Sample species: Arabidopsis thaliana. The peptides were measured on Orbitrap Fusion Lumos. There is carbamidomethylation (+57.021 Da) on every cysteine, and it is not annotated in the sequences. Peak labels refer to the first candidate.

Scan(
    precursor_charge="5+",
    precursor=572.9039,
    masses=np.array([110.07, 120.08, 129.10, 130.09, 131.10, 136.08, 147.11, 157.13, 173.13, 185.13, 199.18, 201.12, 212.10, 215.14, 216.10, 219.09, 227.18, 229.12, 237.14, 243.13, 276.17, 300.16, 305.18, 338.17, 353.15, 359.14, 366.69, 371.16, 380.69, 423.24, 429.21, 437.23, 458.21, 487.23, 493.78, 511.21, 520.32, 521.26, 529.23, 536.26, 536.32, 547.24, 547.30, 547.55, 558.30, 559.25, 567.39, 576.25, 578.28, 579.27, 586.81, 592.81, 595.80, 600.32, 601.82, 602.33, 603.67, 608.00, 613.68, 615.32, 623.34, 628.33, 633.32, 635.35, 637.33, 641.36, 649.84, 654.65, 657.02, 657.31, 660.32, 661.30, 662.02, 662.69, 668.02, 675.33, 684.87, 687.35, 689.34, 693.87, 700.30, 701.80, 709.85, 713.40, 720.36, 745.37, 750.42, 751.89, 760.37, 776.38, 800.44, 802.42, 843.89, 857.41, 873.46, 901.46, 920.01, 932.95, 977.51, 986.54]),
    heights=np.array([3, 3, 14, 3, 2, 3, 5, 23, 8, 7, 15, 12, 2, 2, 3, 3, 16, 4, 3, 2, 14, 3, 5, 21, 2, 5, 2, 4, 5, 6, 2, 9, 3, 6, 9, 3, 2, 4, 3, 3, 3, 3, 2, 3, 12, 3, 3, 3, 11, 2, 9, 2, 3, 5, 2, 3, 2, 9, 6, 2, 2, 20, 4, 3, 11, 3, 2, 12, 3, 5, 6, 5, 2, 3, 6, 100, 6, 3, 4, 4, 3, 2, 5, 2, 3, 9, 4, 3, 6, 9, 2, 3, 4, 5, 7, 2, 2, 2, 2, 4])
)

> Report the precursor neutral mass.
From (m/z − 1.00728) × 5 we get 2859.483 Da.

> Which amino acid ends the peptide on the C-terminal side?
Lysine, i.e. K.

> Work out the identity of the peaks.
675.33 y7+, 157.13 a2+, 338.17 y7++, 628.33 b12-H2O++, 227.18 int. LL, 199.18 int. LL-CO, 129.10 y1-H2O+, 558.30 b10++, 201.12 y2-NH3+, 637.33 b12++, 578.28 y6+, 776.38 y8+, 586.81 b11++, 437.23 b8++, 493.78 b9++, 185.13 b2+, 873.46 b8+, 760.37 b7+, 487.23 int. KPNM(ox), 684.87 b13-H2O++, 613.68 b17+++, 359.14 int. PNM(ox), 661.30 b6+, 147.11 y1+, 305.18 y3+, 380.69 b7++, 693.87 b13++, 371.16 int. PGSE, 750.42 b14++, 986.54 b9+, 633.32 a6+, 521.26 y5+, 662.69 b18+++, 300.16 int. LEG, 529.23 int. PGSESA, 458.21 int. PNM(ox)V, 110.07 Imm-H, 559.25 int. PNM(ox)VT, 237.14 int. HV, 130.09 y1-NH3+, 212.10 int. PN, 215.14 int. TL, 243.13 int. LE, 920.01 b17++, 579.27 y6+ M+1

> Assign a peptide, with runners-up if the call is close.
ALSDHHVLLEGTLLKPNM(ox)VTPGSESAK 99%

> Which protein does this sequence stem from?
Fructose-bisphosphate aldolase 6, cytosolic (FBA6, Q9SJQ9), residues 211 to 237.

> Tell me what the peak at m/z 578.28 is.
The peak at m/z 578.28 belongs to y6+, i.e. the last 6 residues (GSESAK), charge 1+.

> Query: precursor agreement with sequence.
The calculated m/z comes out at 572.9033, for an error of +1.1 ppm.